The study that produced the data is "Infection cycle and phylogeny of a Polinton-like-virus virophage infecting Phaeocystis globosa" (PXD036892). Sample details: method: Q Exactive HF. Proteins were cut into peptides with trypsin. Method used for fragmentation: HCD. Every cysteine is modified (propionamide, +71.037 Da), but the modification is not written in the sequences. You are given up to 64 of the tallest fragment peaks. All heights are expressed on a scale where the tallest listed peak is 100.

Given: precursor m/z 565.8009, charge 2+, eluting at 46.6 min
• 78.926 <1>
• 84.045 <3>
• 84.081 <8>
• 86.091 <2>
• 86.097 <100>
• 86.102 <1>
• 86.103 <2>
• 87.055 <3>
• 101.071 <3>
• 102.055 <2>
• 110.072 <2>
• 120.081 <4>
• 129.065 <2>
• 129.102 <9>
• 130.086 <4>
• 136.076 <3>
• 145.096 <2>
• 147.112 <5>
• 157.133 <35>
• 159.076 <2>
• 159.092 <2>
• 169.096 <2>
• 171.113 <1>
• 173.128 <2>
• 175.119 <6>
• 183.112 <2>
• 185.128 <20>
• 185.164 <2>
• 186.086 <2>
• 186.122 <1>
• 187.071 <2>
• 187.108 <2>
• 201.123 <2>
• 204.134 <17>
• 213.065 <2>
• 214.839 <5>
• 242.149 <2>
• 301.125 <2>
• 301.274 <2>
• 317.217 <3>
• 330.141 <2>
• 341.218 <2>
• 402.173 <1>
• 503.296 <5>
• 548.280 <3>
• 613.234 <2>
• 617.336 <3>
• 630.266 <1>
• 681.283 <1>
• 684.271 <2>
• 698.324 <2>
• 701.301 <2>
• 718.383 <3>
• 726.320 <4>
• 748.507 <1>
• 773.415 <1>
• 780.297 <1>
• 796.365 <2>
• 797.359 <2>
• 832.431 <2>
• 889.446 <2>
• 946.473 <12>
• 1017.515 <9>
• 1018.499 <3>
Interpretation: IAGGNTNWIGK
Confidence: firm
Close rivals: none
Error: -0.7 ppm; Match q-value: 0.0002; Protein match: 15-cis-phytoene desaturase, chloroplastic/chromoplastic (PANT1444_LOCUS20777, A0A7S0NFU5); Protein positions: 297-307
Peak labels: imm. L/I 86.097; a2 157.133; b2 185.128; y2 204.134; y9 946.473; y10 1017.515; y1-H2O 129.102; imm. K-NH3 84.081; y4 503.296; y1 147.112; y1-NH3 130.086; y3 317.217; y5 617.336; y6 718.383; imm. N 87.055; internal AG-CO 101.071; internal AGG 186.086; b8-NH3 797.359; y7 832.431; imm. W 159.092; internal AG 129.065; y2-NH3 187.108; b3 242.149; y8 889.446; b8-H2O 796.365; internal NTN 330.141; y2-H2O 186.122; internal TNW 402.173; internal IG 171.113